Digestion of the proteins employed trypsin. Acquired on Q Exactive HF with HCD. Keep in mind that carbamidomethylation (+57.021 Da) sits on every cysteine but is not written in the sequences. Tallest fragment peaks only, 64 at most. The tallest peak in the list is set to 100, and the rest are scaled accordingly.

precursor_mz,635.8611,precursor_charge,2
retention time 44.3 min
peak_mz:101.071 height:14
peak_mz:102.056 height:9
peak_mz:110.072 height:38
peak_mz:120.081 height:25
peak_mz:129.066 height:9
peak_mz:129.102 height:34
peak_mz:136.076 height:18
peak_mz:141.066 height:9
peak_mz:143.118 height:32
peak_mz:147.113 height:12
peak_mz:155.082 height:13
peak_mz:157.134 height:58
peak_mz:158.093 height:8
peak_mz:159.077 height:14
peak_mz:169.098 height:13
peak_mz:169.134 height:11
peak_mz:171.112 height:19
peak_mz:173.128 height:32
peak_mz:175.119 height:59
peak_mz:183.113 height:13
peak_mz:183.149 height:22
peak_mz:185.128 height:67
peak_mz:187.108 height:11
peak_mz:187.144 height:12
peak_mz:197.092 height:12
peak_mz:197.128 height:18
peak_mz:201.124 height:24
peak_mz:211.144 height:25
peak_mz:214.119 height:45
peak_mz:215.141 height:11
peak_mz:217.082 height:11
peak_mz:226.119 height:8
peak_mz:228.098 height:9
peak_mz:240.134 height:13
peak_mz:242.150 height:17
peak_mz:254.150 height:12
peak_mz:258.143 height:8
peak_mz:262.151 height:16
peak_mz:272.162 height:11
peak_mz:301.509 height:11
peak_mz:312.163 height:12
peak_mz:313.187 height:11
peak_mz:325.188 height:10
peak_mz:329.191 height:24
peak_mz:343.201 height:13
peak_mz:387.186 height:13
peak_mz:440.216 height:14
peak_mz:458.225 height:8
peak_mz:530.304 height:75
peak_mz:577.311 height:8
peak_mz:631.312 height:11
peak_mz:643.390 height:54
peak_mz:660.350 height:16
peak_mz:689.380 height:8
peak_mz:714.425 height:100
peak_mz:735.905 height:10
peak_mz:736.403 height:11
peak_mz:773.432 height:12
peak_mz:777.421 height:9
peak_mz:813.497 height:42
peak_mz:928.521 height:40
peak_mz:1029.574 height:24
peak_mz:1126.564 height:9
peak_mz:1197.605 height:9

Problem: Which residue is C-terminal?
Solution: R = arginine.

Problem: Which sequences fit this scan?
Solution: {"AGLTDVAIGAAGVR": "firm"}

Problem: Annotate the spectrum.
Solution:
175.119  y1
530.304  y6
643.390  y7
714.425  y8
813.497  y9
928.521  y10
1029.574  y11
129.066  b2
242.150  b3
343.201  b4
458.225  b5
158.093  y1-NH3
325.188  b4-H2O
440.216  b5-H2O
101.071  a2
254.150  internal GLT-H2O
272.162  internal GLT
313.187  internal AIGA
387.186  internal GLTD

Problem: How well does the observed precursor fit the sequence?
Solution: Calculation gives m/z 635.8593, hence an error of +2.8 ppm.

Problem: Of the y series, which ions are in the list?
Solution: y1, y6, y7, y8, y9, y10 and y11.